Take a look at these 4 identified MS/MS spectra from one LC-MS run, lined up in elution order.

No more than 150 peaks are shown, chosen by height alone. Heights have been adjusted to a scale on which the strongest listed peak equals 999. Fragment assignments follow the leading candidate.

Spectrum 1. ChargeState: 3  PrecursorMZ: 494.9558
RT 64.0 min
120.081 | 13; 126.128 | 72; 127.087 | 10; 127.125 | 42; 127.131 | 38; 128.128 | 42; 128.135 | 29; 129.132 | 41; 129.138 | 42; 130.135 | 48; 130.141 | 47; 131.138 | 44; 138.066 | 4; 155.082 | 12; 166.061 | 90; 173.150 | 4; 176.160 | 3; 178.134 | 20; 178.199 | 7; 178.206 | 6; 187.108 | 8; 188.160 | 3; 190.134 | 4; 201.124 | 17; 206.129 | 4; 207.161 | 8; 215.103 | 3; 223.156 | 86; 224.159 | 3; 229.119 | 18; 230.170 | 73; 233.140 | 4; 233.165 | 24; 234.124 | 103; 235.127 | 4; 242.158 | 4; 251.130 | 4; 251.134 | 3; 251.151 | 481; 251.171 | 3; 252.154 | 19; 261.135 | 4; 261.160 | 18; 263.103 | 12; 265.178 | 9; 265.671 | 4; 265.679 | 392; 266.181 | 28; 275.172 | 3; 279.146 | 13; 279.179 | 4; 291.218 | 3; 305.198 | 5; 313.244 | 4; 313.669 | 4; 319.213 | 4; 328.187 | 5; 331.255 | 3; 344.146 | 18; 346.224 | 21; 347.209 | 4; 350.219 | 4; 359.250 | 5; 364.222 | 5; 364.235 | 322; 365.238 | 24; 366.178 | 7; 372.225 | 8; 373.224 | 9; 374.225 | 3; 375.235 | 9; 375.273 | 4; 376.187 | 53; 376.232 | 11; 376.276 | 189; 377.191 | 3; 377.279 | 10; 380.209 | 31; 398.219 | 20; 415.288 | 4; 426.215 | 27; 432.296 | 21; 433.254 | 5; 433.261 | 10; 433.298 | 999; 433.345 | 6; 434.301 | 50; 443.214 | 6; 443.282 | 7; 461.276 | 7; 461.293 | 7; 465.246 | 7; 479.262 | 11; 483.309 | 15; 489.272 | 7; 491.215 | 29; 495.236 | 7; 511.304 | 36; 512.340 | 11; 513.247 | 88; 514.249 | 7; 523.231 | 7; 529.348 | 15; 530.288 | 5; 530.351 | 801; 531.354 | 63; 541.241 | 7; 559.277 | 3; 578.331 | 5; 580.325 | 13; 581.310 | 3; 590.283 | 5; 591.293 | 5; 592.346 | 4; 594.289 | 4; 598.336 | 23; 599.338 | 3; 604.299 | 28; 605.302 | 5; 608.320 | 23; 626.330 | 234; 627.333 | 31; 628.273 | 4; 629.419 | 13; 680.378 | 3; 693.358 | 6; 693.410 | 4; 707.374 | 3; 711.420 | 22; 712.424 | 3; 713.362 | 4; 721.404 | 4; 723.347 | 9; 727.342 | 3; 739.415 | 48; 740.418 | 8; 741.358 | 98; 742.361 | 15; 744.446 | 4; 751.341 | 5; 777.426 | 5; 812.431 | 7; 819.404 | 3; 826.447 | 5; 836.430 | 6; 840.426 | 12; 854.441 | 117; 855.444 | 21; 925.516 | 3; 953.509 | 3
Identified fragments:
ion	m/z
y1	376.276
y2	433.298
y3	530.351
y3(2+)	265.679
y4	629.419
y5	744.446
b2	251.151
b3	364.235
b4	511.304
b5	626.330
b5(2+)	313.669
b6	739.415
b7	854.441
b8	953.509
y1-17	359.250
y2-18	415.288
y3-18	512.340
b2-18	233.140
b3-18	346.224
b5-18	608.320
b6-18	721.404
b7-18	836.430
a2	223.156
a4	483.309
a5	598.336
a6	711.420
a7	826.447
a8	925.516
int. PG-28	127.087
int. PG	155.082
int. DV-28	187.108
int. DI-28	201.124
int. DV	215.103
int. DI	229.119
int. LF-28	233.165
int. LF	261.160
int. FD	263.103
int. IDV	328.187
int. DID	344.146
int. LFD	376.187
int. HLF	398.219
int. DIDV	443.214
int. LFDI	489.272
int. FDID	491.215
int. HLFD	513.247
imm(F)	120.081
tag ion	230.170
tag reporter	126.128
tag reporter	127.125
tag reporter	127.131
tag reporter	128.128
tag reporter	128.135
tag reporter	129.132
tag reporter	129.138
tag reporter	130.135
tag reporter	130.141
tag reporter	131.138
a2+i	224.159
b2+i	252.154
y3(2+)+i	266.181
b3+i	365.238
int. LFD+i	377.191
y1+i	377.279
y2+i	434.301
int. HLFD+i	514.249
y3+i	531.354
a5+i	599.338
b5+i	627.333
a6+i	712.424
b6+i	740.418
b7+i	855.444
Ranked matches: {"IHLFDIDVPGK[+229.1629]": "99%"}
Explained intensity: 86%; Cleavages seen: 9 of 10

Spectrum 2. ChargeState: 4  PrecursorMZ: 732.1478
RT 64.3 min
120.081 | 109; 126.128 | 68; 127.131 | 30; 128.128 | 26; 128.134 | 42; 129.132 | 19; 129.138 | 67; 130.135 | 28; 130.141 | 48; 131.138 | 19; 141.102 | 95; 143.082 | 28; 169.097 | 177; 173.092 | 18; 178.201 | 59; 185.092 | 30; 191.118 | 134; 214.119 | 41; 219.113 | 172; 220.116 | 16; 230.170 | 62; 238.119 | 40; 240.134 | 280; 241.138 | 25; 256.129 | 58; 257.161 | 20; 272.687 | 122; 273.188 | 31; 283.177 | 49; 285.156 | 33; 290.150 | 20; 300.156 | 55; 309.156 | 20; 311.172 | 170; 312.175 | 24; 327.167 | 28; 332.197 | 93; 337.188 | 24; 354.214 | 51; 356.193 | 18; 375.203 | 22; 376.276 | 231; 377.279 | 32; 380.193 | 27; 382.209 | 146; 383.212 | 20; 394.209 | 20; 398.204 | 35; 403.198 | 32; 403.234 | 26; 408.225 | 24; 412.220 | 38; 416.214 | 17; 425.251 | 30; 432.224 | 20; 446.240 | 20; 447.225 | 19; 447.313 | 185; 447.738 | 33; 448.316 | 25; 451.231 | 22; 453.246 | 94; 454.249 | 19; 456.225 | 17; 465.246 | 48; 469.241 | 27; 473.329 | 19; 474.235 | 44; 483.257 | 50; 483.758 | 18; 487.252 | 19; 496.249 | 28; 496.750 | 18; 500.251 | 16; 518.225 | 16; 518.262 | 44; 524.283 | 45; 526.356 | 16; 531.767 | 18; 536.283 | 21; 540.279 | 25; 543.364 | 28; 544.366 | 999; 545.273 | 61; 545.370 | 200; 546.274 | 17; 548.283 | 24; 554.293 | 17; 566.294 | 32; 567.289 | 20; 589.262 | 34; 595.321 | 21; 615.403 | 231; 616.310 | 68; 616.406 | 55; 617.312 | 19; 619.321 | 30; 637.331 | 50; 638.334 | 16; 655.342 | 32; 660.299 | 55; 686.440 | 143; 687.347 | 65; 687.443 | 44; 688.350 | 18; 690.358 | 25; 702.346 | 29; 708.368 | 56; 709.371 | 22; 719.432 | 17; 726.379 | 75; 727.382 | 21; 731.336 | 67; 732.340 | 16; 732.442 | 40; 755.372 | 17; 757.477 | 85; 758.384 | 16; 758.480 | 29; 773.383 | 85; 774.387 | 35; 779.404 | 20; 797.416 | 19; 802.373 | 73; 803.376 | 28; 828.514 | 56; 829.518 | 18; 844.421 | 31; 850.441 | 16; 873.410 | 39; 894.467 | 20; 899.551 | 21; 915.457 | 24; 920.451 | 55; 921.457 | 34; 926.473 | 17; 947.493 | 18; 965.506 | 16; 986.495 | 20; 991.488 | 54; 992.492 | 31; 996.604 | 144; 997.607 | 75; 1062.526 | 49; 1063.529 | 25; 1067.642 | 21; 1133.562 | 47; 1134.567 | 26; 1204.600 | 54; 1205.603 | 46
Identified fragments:
ion	m/z
y1	376.276
y2	447.313
y3	544.366
y3(2+)	272.687
y4	615.403
y5	686.440
y6	757.477
y7	828.514
y8	899.551
y9	996.604
y10	1067.642
b2	219.113
b3	332.197
b4	403.234
b5	518.262
b7	702.346
b8	773.383
b9	920.451
b10	991.488
b11	1062.526
b12	1133.562
b13	1204.600
y3-18	526.356
b5-18	500.251
b8-18	755.372
a2	191.118
int. AP-28	141.102
int. AA	143.082
int. AP	169.097
int. AT	173.092
int. PS	185.092
int. AAA	214.119
int. PSA-18	238.119
int. AAP	240.134
int. PSA	256.129
int. AAAA	285.156
int. AFA	290.150
int. LAD	300.156
int. AAAP	311.172
int. PAAAA	382.209
int. PSAF	403.198
int. FLAD	447.225
int. PAAAAA	453.246
int. PSAFA	474.235
int. PAAAAT	483.257
int. PSAFAA	545.273
imm(F)	120.081
tag ion	230.170
tag reporter	126.128
tag reporter	127.131
tag reporter	128.128
tag reporter	128.134
tag reporter	129.132
tag reporter	129.138
tag reporter	130.135
tag reporter	130.141
tag reporter	131.138
b2+i	220.116
int. AAP+i	241.138
y3(2+)+i	273.188
int. AAAP+i	312.175
y1+i	377.279
int. PAAAA+i	383.212
y2+i	448.316
int. PAAAAA+i	454.249
y3+i	545.370
int. PSAFAA+i	546.274
y4+i	616.406
y5+i	687.443
y6+i	758.480
b8+i	774.387
y7+i	829.518
b9+i	921.457
b10+i	992.492
y9+i	997.607
b11+i	1063.529
b12+i	1134.567
b13+i	1205.603
Ranked matches: {"AFLADPSAFAAAAPAAAATTAAPAAAAAPAK[+229.1629]": "99%"}
Explained intensity: 74%; Cleavages seen: 21 of 30

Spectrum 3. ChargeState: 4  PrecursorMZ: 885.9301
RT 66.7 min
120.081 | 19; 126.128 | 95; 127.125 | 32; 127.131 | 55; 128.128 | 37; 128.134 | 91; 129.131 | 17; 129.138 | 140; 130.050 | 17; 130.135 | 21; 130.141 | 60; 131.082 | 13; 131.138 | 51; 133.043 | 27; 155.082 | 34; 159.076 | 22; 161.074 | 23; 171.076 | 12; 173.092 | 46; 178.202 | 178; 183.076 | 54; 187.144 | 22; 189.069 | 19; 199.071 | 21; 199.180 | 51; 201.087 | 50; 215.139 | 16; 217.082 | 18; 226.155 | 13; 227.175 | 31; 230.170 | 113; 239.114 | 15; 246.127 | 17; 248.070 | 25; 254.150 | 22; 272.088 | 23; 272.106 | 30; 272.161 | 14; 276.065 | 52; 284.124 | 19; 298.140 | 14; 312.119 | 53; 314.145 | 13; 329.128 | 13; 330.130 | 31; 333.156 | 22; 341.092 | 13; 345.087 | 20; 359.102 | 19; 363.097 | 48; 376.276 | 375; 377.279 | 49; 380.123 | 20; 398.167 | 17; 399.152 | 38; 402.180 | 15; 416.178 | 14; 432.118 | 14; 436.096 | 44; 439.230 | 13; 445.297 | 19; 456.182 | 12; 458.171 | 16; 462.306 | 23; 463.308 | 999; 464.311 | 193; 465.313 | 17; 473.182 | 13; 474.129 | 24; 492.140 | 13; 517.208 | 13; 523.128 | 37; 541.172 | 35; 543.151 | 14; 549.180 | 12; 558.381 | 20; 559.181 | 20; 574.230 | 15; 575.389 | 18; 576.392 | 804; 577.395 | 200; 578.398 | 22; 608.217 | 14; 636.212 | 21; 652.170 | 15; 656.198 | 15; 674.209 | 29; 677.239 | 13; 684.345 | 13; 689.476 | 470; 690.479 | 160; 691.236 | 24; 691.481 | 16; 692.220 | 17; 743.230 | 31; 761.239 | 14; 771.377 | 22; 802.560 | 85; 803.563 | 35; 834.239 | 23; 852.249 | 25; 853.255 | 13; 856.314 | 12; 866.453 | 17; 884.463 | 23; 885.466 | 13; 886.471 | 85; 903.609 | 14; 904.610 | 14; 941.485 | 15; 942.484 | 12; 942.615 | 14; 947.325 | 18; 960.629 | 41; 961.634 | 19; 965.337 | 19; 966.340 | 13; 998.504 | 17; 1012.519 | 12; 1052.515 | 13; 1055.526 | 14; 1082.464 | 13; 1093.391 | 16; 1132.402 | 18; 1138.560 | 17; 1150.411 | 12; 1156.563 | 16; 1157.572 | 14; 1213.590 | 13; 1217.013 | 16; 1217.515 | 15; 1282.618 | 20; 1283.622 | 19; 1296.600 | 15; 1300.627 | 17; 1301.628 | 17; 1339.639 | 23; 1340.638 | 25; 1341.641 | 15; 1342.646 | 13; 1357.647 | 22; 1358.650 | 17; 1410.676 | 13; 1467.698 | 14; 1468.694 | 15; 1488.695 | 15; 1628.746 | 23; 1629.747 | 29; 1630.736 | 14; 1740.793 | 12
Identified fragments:
ion	m/z
y1	376.276
y2	463.308
y3	576.392
y4	689.476
y5	802.560
y6	903.609
y7	960.629
b2	201.087
b3	330.130
b6	692.220
b7	852.249
b8	965.337
b9	1093.391
b10	1150.411
y2-18	445.297
y3-18	558.381
y7-18	942.615
b2-18	183.076
b3-18	312.119
b4-18	399.152
b5-18	559.181
b6-18	674.209
b7-18	834.239
b8-18	947.325
b10-18	1132.402
b24-17(2+)	1217.013
a2	173.092
int. GT-28	131.082
int. GT	159.076
int. GM-28	161.074
int. LT-28	187.144
int. GM	189.069
int. ES-18	199.071
int. LL-28	199.180
int. LT	215.139
int. ES	217.082
int. LL	227.175
int. TH	239.114
int. SC[+57.0215]	248.070
int. GTL-18	254.150
int. GTL	272.161
int. C[+57.0215]D	276.065
int. QGF	333.156
int. SC[+57.0215]D-18	345.087
int. SC[+57.0215]D	363.097
int. C[+57.0215]LQ	402.180
int. C[+57.0215]DC[+57.0215]	436.096
int. LTHS	439.230
int. ESC[+57.0215]D	492.140
int. DC[+57.0215]LQ	517.208
int. SC[+57.0215]DC[+57.0215]	523.128
int. C[+57.0215]DC[+57.0215]L	549.180
imm(F)	120.081
imm(C(cam))	133.043
tag ion	230.170
tag reporter	126.128
tag reporter	127.125
tag reporter	127.131
tag reporter	128.128
tag reporter	128.134
tag reporter	129.131
tag reporter	129.138
tag reporter	130.135
tag reporter	130.141
tag reporter	131.138
y1+i	377.279
y2+i	464.311
y2+2i	465.313
y3+i	577.395
y3+2i	578.398
y4+i	690.479
y4+2i	691.481
y5+i	803.563
b7+i	853.255
y6+i	904.610
y7+i	961.634
b8+i	966.340
b24-17(2+)+i	1217.515
Ranked matches: {"EAESC[+57.0215]DC[+57.0215]LQGFQLTHSLGGGTGSGMGTLLISK[+229.1629]": "90%"}
Explained intensity: 79%; Cleavages seen: 14 of 31

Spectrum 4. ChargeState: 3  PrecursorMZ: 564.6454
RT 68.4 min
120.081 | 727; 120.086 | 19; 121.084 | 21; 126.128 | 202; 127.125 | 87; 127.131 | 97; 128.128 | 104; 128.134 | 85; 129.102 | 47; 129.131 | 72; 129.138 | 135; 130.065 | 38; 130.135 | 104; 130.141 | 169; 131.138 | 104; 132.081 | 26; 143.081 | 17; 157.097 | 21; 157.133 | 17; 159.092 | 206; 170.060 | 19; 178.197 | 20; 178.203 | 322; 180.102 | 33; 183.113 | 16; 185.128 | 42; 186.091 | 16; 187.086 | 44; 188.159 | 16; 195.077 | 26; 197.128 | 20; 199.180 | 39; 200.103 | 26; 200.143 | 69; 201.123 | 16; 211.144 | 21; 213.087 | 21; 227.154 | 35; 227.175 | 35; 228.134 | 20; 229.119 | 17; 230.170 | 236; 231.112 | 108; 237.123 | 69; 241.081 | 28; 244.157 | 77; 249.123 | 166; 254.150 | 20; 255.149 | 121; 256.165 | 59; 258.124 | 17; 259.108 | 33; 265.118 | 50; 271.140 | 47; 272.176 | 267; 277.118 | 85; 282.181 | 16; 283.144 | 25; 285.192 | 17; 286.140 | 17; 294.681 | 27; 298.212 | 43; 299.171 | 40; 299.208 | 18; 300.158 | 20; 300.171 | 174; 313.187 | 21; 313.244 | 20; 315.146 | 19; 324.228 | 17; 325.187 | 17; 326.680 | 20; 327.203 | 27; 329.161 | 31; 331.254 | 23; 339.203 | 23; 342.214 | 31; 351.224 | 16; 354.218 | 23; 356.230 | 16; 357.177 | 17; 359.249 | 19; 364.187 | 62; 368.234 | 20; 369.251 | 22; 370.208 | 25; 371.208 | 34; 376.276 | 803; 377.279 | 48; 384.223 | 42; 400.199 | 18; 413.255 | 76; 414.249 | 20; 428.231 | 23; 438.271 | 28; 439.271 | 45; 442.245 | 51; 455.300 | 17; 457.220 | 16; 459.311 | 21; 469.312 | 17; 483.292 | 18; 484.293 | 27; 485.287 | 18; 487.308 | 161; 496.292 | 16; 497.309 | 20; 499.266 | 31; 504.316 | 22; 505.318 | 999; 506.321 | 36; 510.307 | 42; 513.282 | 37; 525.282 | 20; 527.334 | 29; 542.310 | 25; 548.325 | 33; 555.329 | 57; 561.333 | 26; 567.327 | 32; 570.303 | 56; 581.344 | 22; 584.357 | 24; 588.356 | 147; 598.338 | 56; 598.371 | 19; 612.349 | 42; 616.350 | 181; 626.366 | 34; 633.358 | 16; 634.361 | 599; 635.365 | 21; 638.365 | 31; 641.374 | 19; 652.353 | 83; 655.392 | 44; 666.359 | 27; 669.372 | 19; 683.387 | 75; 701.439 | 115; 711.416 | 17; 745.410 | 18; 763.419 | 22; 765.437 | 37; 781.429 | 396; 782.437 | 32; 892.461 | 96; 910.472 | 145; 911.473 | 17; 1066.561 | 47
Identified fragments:
ion	m/z
y1	376.276
y2	505.318
y3	634.361
y4	781.429
y5	910.472
y7	1066.561
b2	300.171
b3	413.255
b4	484.293
b5	555.329
b6	626.366
b7	683.387
y1-17	359.249
y2-18	487.308
y2-18(2+)	244.157
y3-18	616.350
y4-18	763.419
y5-18	892.461
a2	272.176
a5	527.334
a6	598.371
a7	655.392
int. GV-28	129.102
int. AA	143.081
int. GV	157.097
int. LA-28	157.133
int. LA	185.128
int. LL-28	199.180
int. AAG	200.103
int. VE-28	201.123
int. LL	227.175
int. AGV	228.134
int. VE	229.119
int. EF-28	249.123
int. LAA	256.165
int. EF-18	259.108
int. AAAG	271.140
int. EF	277.118
int. GVE	286.140
int. LLA	298.212
int. AAGV	299.171
int. LAAA	327.203
int. AGVE	357.177
int. LLAA	369.251
imm(F)	120.081
imm(W)	159.092
tag ion	230.170
tag reporter	126.128
tag reporter	127.125
tag reporter	127.131
tag reporter	128.128
tag reporter	128.134
tag reporter	129.131
tag reporter	129.138
tag reporter	130.135
tag reporter	130.141
tag reporter	131.138
imm(F)+i	121.084
y1+i	377.279
y2+i	506.321
y3+i	635.365
y4+i	782.437
y5+i	911.473
Ranked matches: {"WLLAAAGVEFEEK[+229.1629]": "99%"}
Explained intensity: 71%; Cleavages seen: 11 of 12

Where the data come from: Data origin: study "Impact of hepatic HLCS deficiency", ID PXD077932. Derived from Mus musculus. Recorded for this sample: run type: fraction series; material: liver; genotype: Hlcs floxed; time: 24 h fasted; tmt mix: eGFP-injected control and iCre-injected Hlcs liver knockout; fraction: 5. Cleaved with trypsin. The fragmentation method was HCD, and the measurements were made on Orbitrap Fusion Lumos.